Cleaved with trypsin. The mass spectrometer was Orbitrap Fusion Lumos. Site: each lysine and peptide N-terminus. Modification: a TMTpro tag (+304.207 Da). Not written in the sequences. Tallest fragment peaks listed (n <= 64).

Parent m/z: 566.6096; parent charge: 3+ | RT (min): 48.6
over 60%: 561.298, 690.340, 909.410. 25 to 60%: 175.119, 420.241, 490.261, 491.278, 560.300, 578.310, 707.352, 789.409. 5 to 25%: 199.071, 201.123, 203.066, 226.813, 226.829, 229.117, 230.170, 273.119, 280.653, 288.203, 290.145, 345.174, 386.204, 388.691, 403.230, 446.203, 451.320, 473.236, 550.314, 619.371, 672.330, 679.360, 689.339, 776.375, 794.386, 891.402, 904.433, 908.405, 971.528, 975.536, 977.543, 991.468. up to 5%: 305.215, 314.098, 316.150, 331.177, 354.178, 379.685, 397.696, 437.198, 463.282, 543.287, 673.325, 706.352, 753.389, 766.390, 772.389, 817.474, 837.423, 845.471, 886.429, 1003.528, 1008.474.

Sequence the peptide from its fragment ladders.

The precursor appears at m/z 566.6096 with charge 3+; its neutral mass is 1696.807 Da.

The y ions, taken from the C-terminus, build up from water plus a proton (19.018):
y1 175.119: +156.101 = R
y2 290.145: +115.026 = D
y3 403.230: +113.085 = L/I
y4 490.261: +87.031 = S
y5 561.298: +71.037 = A
y6 690.340: +129.042 = E
y7 789.409: +99.069 = V
y8 904.433: +115.024 = D
y9 991.468: +87.035 = S
Subtract the last y ion from the whole peptide (MH+): 706.35 = residues not identified by this step

b series, N-terminal residue first, counted from a proton (1.007):
b1 420.241: +419.234 = D with the terminal +304.21
b2 491.278: +71.037 = A
b3 578.310: +87.032 = S
b4 707.352: +129.042 = E
b5 794.386: +87.034 = S
b6 909.410: +115.024 = D
b7 1008.474: +99.064 = V

Match: DASESDVEASLDR, calculated mass 1696.808 Da. The masses do not tell L from I, so that choice is not read from the ladders.

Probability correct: 99%
Annotated peaks:
* 690.340 = y6
* 909.410 = b6
* 561.298 = y5
* 491.278 = b2
* 560.300 = b3-H2O
* 578.310 = b3
* 707.352 = b4
* 490.261 = y4
* 175.119 = y1
* 420.241 = b1
* 789.409 = y7
* 672.330 = y6-H2O
* 904.433 = y8
* 991.468 = y9
* 273.119 = y2-NH3
* 891.402 = b6-H2O
* 290.145 = y2
* 403.230 = y3
* 794.386 = b5
* 550.314 = a3
* 679.360 = a4
* 229.117 = internal VE
* 776.375 = b5-H2O
* 201.123 = internal SL
* 386.204 = y3-NH3
* 203.066 = internal SD
* 689.339 = b4-H2O
* 473.236 = y4-NH3
* 1008.474 = b7
* 463.282 = a2
* 305.215 = whole tag
* 543.287 = y5-H2O
* 316.150 = internal SLD
* 772.389 = y7-NH3
* 766.390 = a5
* 886.429 = y8-H2O